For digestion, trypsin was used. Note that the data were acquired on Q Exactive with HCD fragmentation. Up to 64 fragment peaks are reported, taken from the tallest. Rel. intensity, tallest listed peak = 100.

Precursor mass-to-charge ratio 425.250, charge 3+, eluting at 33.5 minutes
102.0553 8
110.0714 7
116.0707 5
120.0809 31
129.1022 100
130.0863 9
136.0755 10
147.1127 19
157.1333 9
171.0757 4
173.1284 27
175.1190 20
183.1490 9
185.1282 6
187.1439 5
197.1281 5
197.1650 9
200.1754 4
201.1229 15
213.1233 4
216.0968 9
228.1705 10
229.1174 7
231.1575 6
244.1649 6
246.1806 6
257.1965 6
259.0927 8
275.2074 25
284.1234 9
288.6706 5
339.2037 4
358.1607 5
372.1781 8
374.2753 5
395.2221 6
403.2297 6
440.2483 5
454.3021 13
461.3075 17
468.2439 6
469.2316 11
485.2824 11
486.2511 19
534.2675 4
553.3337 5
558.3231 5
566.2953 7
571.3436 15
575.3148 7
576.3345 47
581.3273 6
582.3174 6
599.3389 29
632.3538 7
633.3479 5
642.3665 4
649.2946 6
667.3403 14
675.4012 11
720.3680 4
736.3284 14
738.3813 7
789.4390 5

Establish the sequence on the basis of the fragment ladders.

The precursor ion at m/z 425.250 carries charge 3+, so its neutral mass is 1272.728 Da.

y series | from C-terminus | start H2O + H+ (19.018):
y1 147.1127: +128.0949 = K
y2 275.2074: +128.0947 = K
y3 374.2753: +99.0679 = V
y4 461.3075: +87.0322 = S
y5 576.3345: +115.0270 = D
y6 675.4012: +99.0667 = V
Difference between MH+ and the last y ion: 598.33 = a gap that this step does not resolve

The b series is read from the N-terminus and starts from a proton (1.007):
b2 228.1705: +227.1632 = possibly K + V
b4 486.2511: +258.0806 = a gap consistent with E + E
b5 599.3389: +113.0878 = L/I

Together the steps give [227.1632 Da][258.0806 Da]LVDSVKK, with each open stretch written as its mass. L = Leu or Ile.

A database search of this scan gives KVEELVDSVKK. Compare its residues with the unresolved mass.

KV weighs 227.163, for the gap of 227.1632.
EE weighs 258.085, for the gap of 258.0806.
Calculated mass 1272.729 Da; observed 1272.728 Da.

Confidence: firm
Identified fragments: 102.0553 immonium E | 129.1022 y(1)-H2O | 130.0863 y(1)-NH3 | 147.1127 y(1) | 200.1754 a(2) | 228.1705 b(2) | 231.1575 y(4)++ | 257.1965 y(2)-H2O | 275.2074 y(2) | 288.6706 y(5)++ | 339.2037 b(3)-H2O | 358.1607 int VEE | 372.1781 int EEL | 374.2753 y(3) | 461.3075 y(4) | 468.2439 b(4)-H2O | 469.2316 b(4)-NH3 | 486.2511 b(4) | 558.3231 y(5)-H2O | 571.3436 a(5) | 576.3345 y(5) | 581.3273 b(5)-H2O | 582.3174 b(5)-NH3 | 599.3389 b(5) | 675.4012 y(6)